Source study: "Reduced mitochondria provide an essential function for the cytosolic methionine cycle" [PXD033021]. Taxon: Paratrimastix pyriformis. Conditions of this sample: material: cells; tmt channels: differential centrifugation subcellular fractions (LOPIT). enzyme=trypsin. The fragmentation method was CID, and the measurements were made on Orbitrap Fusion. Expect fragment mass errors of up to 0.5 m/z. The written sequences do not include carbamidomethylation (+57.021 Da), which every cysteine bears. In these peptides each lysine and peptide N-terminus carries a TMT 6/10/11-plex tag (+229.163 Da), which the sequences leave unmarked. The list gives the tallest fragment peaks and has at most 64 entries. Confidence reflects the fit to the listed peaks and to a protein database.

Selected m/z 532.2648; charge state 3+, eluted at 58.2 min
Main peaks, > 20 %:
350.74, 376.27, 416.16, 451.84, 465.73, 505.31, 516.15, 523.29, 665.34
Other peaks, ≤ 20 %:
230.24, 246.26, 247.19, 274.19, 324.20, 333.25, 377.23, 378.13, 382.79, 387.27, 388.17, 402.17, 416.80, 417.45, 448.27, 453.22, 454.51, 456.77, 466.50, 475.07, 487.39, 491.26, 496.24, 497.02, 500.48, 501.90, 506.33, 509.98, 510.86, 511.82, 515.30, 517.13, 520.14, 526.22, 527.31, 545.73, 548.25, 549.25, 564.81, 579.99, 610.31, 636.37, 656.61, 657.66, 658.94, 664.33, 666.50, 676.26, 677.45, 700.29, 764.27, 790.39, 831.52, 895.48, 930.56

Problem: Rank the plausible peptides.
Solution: SHMDMVCEK (firm, 99%)

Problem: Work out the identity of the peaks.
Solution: 333.25 y3++, 350.74 b4++, 376.27 y1, 377.23 y1 13C, 382.79 y4++, 416.16 b5++, 448.27 y5++, 465.73 b6++, 487.39 y2-H2O, 505.31 y2, 506.33 y2 13C, 526.22 precursor-H2O+++, 545.73 b7++, 610.31 b8++, 665.34 y3, 666.50 y3 13C, 700.29 b4, 895.48 y5, 930.56 b6

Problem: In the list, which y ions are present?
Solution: y1, y2, y3, y4 and y5.

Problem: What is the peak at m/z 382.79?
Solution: At m/z 382.79 the ion is y4++, which denotes the last 4 residues (VCEK), charge 2+.

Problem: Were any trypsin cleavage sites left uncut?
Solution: No, none.